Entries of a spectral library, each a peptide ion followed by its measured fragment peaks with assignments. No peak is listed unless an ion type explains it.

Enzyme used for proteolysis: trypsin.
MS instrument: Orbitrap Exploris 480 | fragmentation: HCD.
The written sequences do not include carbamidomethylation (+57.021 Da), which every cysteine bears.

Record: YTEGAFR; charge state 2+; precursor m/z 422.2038
120.081 (68) F immonium
129.066 (154) int GA
136.076 (999) Y immonium
175.119 (216) y1
237.124 (227) a2
240.098 (312) int EGA-18
247.109 (84) b2-18
258.109 (241) int EGA
265.119 (54) b2
305.161 (63) y2-17
450.246 (317) y4
561.279 (48) y5-18
579.289 (446) y5
680.335 (341) y6
Probability: 98%